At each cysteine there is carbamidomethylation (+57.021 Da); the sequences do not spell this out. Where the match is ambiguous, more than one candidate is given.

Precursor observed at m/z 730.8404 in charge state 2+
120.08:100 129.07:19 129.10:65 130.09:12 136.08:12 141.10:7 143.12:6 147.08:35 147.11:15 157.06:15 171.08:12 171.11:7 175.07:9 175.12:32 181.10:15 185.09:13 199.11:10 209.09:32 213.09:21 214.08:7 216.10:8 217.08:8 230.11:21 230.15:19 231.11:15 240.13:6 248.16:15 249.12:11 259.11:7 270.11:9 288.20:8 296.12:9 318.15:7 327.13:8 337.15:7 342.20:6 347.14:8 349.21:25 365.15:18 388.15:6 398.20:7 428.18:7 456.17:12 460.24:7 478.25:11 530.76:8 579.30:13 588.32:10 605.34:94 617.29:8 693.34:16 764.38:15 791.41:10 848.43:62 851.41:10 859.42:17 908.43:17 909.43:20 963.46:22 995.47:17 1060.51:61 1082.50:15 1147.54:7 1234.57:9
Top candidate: EPSSPDGGEPGYIR
Match probability: 0.99
Alternatives: none
Elemental formula: C62H93N17O24 | Source protein: Phospholipid-transporting ATPase ABCA3 (Abca3, Q8R420) | Location: 195-208 | Protein's organism: Mus musculus | Neutral mass: 1459.666 Da | Order taken from the database: E1-P2, G8-E9, P10-Y12
Annotated peaks:
136.08,immonium Y
175.12,y1
199.11,a2
209.09,b2-H2O
270.11,internal PDG
288.20,y2
296.12,b3-H2O
318.15,internal PGY
327.13,internal PDGG
456.17,internal PDGGE
530.76,y10^2
588.32,y5-NH3
605.34,y5
791.41,y7
848.43,y8
963.46,y9
1060.51,y10
1147.54,y11
1234.57,y12
Probably co-isolated: TKSENGLEFTSSGSANTETTK, charge 3, m/z 730.35; its peaks: y1 147.11, b2 230.15, y2 248.16, y3 349.21, y4 478.25, y5 579.30, b6 617.29, y6 693.34, y7 764.38, y8 851.41, b8 859.42, y9 908.43, y10 995.47, y11 1082.50

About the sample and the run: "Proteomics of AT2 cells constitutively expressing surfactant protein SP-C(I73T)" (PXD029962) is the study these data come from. The specimen is from Mus musculus. Recorded for this sample: strain: C57BL/6J; material: isolated lung alveolar type 2 cells; genotype: Sftpc I73T knock-in with Emc3 deletion in AT2 cells (I73T/CreERT;Emc3 flox/flox). Enzyme: trypsin. Mass spectrometer: Q Exactive HF. Fragmentation method: HCD.